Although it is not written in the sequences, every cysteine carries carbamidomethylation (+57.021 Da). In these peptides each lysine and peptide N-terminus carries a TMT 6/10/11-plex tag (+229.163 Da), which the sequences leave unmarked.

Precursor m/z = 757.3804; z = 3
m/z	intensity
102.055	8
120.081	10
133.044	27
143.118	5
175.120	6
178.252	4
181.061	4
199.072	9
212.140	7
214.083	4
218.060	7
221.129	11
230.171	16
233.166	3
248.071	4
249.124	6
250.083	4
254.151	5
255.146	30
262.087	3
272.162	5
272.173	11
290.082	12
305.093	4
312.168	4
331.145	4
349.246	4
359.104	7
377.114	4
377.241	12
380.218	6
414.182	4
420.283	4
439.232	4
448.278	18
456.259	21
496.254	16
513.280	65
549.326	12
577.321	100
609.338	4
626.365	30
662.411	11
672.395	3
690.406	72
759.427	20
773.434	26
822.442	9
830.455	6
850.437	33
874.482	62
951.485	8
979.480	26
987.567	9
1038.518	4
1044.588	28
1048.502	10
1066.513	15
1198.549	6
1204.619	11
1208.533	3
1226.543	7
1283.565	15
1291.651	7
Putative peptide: FAEICESCGITFIGPSPR
Estimated confidence: confident, 99%
Mods: only the fixed ones
Share of listed intensity explained: 91%
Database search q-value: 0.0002
From protein: Biotin carboxylase (Dhaf_3507, B8FQ64)
Species: Desulfitobacterium hafniense
Precursor neutral mass: 2269.119 Da
Order not fixed by the main ion series: P15-S16
Matched peaks:
| m/z | ion |
|---|---|
| 102.06 | Imm-E |
| 120.08 | Imm-F |
| 133.04 | Imm-C(cam) |
| 175.12 | y1 |
| 218.06 | internal CG |
| 221.13 | internal TF-CO |
| 230.17 | intact tag |
| 248.07 | internal SC |
| 249.12 | internal TF |
| 254.15 | internal GIT-H2O |
| 255.15 | y2-NH3 |
| 262.09 | internal CE-CO |
| 272.16 | internal GIT |
| 272.17 | y2 |
| 290.08 | internal CE |
| 305.09 | internal SCG |
| 331.15 | internal CGI |
| 349.25 | a1 |
| 359.10 | internal CES-H2O |
| 377.11 | internal CES |
| 377.24 | b1 |
| 420.28 | a2 |
| 439.23 | y4-NH3 |
| 448.28 | b2 |
| 456.26 | y4 |
| 496.25 | y5-NH3 |
| 513.28 | y5 |
| 549.33 | a3 |
| 577.32 | b3 |
| 609.34 | y6-NH3 |
| 626.37 | y6 |
| 662.41 | a4 |
| 672.40 | b4-H2O |
| 690.41 | b4 |
| 773.43 | y7 |
| 822.44 | a5 |
| 850.44 | b5 |
| 874.48 | y8 |
| 951.49 | a6 |
| 979.48 | b6 |
| 987.57 | y9 |
| 1038.52 | a7 |
| 1044.59 | y10 |
| 1048.50 | b7-H2O |
| 1066.51 | b7 |
| 1198.55 | a8 |
| 1204.62 | y11 |
| 1208.53 | b8-H2O |
| 1226.54 | b8 |
| 1283.57 | b9 |
| 1291.65 | y12 |

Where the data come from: Sample: Desulfitobacterium hafniense DCB-2. Sample conditions: strain: DCB-2; material: cells; extract: OFF-Gel peptide fraction; fraction: 02. Protease: trypsin. Note that the data were acquired on Orbitrap Fusion Lumos with HCD fragmentation.